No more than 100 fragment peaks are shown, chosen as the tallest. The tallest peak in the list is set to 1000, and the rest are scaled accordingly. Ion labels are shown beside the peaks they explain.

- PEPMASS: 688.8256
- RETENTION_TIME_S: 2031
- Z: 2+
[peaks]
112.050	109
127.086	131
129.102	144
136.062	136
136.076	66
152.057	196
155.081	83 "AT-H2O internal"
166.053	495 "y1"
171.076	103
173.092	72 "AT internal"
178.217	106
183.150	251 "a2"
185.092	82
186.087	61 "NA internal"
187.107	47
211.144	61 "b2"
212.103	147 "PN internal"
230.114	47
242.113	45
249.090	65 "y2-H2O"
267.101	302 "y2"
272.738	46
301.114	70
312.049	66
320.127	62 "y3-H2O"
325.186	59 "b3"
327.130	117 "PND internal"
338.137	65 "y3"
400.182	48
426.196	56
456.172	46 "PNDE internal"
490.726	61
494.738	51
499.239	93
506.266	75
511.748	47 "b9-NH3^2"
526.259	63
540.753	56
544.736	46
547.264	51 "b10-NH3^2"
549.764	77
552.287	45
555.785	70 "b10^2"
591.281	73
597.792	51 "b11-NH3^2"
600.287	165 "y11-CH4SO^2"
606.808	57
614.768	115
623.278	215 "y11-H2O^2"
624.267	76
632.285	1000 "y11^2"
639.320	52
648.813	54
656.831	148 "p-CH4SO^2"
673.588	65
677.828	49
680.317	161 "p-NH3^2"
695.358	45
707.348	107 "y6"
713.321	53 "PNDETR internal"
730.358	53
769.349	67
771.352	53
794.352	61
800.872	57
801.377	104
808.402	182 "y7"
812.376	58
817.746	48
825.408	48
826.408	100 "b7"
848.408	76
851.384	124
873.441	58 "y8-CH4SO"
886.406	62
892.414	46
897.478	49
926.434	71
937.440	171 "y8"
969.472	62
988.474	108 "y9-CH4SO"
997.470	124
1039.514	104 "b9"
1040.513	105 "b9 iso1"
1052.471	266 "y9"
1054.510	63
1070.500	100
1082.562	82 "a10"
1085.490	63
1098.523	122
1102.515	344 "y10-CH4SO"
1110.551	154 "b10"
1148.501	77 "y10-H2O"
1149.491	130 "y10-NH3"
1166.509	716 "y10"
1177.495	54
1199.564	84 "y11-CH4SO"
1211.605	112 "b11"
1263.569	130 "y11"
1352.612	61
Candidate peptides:
* LPNDETRVNATM[+15.9949] (confidence 99%)
Theoretical neutral mass: 1375.6402 Da
Observed mass: 1375.637 Da
Residues the ladder does not order: V8-N9

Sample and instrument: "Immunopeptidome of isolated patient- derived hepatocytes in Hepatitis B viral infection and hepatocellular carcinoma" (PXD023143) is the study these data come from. Species: Homo sapiens. Conditions of this sample: extract: HLA-I bound peptides (immunoprecipitation). Protease digestion: not performed. Run on Orbitrap Fusion Lumos, fragmented with HCD.